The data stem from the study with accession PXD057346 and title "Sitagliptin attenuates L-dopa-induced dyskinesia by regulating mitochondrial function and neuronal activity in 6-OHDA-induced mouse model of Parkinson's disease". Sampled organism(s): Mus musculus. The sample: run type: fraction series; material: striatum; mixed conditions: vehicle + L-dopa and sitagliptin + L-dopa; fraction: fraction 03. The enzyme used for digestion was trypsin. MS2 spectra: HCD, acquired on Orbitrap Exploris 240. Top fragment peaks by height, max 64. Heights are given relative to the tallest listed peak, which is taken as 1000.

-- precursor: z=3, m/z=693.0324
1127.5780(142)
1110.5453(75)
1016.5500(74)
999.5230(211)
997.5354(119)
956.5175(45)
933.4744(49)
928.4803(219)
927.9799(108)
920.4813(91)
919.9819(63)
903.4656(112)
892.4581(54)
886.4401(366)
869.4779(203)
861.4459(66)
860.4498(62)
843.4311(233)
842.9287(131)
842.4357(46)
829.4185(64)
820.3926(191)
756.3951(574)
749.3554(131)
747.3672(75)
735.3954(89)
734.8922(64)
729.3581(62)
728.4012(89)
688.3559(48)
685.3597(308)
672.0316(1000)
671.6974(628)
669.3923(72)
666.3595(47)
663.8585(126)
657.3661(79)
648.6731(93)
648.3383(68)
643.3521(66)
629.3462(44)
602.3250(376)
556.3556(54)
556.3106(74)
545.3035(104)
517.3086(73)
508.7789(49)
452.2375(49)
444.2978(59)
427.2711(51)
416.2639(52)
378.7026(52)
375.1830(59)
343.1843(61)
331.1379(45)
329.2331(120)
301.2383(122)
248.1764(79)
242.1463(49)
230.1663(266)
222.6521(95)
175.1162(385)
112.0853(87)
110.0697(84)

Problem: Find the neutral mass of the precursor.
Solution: It is 2076.075 Da, since (m/z − 1.00728) × 3 gives that value.

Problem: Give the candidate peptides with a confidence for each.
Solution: {"[TMT6plex]-VSEGM[Oxidation]ALQLGC[Carbamidomethyl]LELRR": "99%"}

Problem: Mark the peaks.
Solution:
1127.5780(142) y9-NH3
1110.5453(75) ?
1016.5500(74) y8
999.5230(211) y8-NH3
997.5354(119) b8-CH4SO
956.5175(45) ?
933.4744(49) b7
928.4803(219) ?
927.9799(108) ?
920.4813(91) ?
919.9819(63) ?
903.4656(112) y7
892.4581(54) ?
886.4401(366) y7-NH3
869.4779(203) b7-CH4SO
861.4459(66) ?
860.4498(62) ?
843.4311(233) ?
842.9287(131) ?
842.4357(46) ?
829.4185(64) y6-NH3
820.3926(191) b6
756.3951(574) b6-CH4SO
749.3554(131) b5
747.3672(75) ?
735.3954(89) ?
734.8922(64) ?
729.3581(62) ?
728.4012(89) ?
688.3559(48) ?
685.3597(308) b5-CH4SO
672.0316(1000) precursor-CH4SO³⁺+i
671.6974(628) precursor-CH4SO³⁺
669.3923(72) y5-NH3
666.3595(47) ?
663.8585(126) ?
657.3661(79) ?
648.6731(93) ?
648.3383(68) ?
643.3521(66) ?
629.3462(44) y10²⁺
602.3250(376) b4
556.3556(54) ?
556.3106(74) y4-NH3
545.3035(104) b3
517.3086(73) a3
508.7789(49) y8²⁺
452.2375(49) y7²⁺
444.2978(59) y3
427.2711(51) y3-NH3
416.2639(52) b2
378.7026(52) ?
375.1830(59) ?
343.1843(61) ?
331.1379(45) internal LGC[Carbamidomethyl]
329.2331(120) b1
301.2383(122) a1
248.1764(79) ?
242.1463(49) ?
230.1663(266) cleaved tag
222.6521(95) y3²⁺
175.1162(385) y1
112.0853(87) R-NH3 immonium
110.0697(84) ?

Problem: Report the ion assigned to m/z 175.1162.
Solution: m/z 175.1162 is labelled y1, which refers to the last residue (R), charge 1+.

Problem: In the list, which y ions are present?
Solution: y1, y3, y7, y8 and y10.